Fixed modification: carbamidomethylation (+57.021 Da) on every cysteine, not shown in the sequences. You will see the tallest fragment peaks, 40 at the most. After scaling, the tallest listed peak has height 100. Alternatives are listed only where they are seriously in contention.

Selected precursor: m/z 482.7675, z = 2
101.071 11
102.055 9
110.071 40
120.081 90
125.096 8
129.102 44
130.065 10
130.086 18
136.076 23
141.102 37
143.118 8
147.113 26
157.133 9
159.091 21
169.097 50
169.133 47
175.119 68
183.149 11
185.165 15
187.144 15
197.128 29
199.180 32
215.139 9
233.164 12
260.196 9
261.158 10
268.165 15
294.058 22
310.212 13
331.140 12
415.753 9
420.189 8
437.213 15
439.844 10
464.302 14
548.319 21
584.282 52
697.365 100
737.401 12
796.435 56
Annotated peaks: y5 = 697.365, imm(F) = 120.081, y1 = 175.119, y6 = 796.435, y4 = 584.282, b2 = 169.097, int(PV-CO) = 169.133, a2 = 141.102, int(PV) = 197.128, b3 = 268.165, y3 = 437.213, int(PVL) = 310.212, int(LF-CO) = 233.164, int(LF) = 261.158, y3-NH3 = 420.189
Peptide call: APVLFFDR (confidence 99%)
Formula: C47H69N11O11
Error: +2.7 ppm
Matched intensity: 59%
Bonds covered: 5 of 7
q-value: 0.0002
Stretches of unproven order: A1-P2, F6-D7

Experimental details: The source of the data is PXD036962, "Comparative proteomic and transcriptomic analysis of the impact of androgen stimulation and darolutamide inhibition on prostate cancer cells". The sample under study is from Homo sapiens. The sample: strain: VCaP; material: prostate cancer cell line. enzyme=trypsin. Peptides were fragmented with HCD and the spectra were recorded on Q Exactive Plus.